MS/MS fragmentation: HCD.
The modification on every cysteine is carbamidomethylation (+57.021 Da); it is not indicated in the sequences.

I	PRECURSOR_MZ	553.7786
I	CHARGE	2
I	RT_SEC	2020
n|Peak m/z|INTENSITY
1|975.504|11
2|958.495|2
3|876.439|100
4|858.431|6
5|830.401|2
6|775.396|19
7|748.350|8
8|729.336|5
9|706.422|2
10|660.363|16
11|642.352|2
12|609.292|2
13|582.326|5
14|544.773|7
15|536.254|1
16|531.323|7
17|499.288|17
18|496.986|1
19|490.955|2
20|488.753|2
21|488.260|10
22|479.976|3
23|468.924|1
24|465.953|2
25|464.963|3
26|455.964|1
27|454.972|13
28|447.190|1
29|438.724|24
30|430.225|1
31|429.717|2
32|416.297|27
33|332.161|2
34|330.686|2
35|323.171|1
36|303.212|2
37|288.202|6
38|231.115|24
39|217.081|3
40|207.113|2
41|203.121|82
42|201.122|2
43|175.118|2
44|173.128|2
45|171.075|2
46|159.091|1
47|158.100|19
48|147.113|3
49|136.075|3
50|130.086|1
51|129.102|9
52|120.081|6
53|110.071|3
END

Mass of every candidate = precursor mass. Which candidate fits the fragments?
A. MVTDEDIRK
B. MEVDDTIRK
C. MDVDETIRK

A, namely MVTDEDIRK.

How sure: 0.99
Ion assignments: 876.439 -> y7 | 203.121 -> a2 | 416.297 -> y3 | 438.724 -> y7^2 | 231.115 -> b2 | 775.396 -> y6 | 660.363 -> y5 | 975.504 -> y8 | 488.260 -> y8^2 | 129.102 -> y1-H2O | 544.773 -> parent-H2O^2 | 531.323 -> y4 | 858.431 -> y7-H2O | 217.081 -> int TD | 147.113 -> y1 | 303.212 -> y2 | 429.717 -> y7-H2O^2 | 332.161 -> b3 | 173.128 -> int VT-CO | 201.122 -> int VT | 330.686 -> y5^2 | 642.352 -> y5-H2O | 447.190 -> b4 | 130.086 -> y1-NH3